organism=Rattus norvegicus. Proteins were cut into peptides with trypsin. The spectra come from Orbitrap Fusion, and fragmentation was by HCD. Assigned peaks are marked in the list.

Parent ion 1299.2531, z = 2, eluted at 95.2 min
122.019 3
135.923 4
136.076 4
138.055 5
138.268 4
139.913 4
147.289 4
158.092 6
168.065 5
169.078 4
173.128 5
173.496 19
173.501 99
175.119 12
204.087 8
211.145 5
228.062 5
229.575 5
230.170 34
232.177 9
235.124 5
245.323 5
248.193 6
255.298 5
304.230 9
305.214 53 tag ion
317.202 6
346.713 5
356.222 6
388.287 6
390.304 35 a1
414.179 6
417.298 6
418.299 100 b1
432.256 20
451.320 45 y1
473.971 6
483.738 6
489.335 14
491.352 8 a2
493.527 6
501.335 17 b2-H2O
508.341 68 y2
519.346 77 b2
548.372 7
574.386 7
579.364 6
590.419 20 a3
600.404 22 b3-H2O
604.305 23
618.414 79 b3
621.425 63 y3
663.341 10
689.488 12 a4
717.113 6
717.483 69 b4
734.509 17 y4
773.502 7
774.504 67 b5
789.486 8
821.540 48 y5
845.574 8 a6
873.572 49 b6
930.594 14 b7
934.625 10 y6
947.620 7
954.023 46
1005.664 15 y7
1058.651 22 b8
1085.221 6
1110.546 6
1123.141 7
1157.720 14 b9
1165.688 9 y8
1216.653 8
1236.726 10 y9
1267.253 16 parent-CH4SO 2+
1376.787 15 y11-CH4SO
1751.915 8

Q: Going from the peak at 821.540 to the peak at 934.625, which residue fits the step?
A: The distance between the peaks is 113.085, which fits the residue mass of leucine or isoleucine (L/I), 113.084.

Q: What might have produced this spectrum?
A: [TMTpro]-ITVVGVGQVGM[Oxidation]AC[Carbamidomethyl]AISILGK[TMTpro] (prob. 99%)

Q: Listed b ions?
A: b1, b2, b3, b4, b5, b6, b7, b8 and b9.

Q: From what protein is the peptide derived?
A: L-lactate dehydrogenase B chain (Ldhb, P42123), residues 24 to 43.

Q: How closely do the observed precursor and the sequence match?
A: Expected m/z 1299.2543; deviation -1.0 ppm.

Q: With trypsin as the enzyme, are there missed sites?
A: The peptide contains none.